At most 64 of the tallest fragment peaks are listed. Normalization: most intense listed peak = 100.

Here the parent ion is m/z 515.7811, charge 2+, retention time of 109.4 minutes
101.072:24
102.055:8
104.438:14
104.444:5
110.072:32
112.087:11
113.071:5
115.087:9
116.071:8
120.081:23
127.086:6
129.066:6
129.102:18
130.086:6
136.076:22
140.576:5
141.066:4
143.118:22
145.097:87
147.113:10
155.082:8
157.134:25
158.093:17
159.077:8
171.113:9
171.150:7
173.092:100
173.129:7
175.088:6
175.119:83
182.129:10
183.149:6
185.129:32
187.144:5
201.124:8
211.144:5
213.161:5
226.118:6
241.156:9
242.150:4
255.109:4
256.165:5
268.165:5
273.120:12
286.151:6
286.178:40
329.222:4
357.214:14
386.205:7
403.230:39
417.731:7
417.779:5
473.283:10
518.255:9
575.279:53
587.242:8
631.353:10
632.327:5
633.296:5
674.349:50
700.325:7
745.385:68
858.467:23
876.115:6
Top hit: TALAVGDLDR 99%
Formula: C43H75N13O16
Calculated monoisotopic mass: 1029.5455 Da
Bond coverage: 7 of 9
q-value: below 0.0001
Protein match: Riboflavin biosynthesis protein (ribF, A0ABR4RCX4)
Residues whose order the peaks leave open: T1-A2, L8-D9
Explained peaks: 112.087 is immonium R-NH3 | 143.118 is internal AV-CO | 145.097 is a2 | 155.082 is b2-H2O | 157.134 is internal AL-CO | 158.093 is y1-NH3 | 171.113 is internal AV | 173.092 is b2 | 175.119 is y1 | 185.129 is internal AL | 256.165 is internal ALA | 268.165 is b3-H2O | 273.120 is y2-NH3 | 286.178 is b3 | 357.214 is b4 | 386.205 is y3-NH3 | 403.230 is y3 | 518.255 is y4 | 575.279 is y5 | 674.349 is y6 | 745.385 is y7 | 858.467 is y8

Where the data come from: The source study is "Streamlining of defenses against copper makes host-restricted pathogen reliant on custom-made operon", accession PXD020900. Origin (species): Bordetella bronchiseptica. Sample conditions: material: cells; medium: Stainer-Scholte medium. Proteins were subjected to digestion with trypsin. Spectra were acquired on Q Exactive.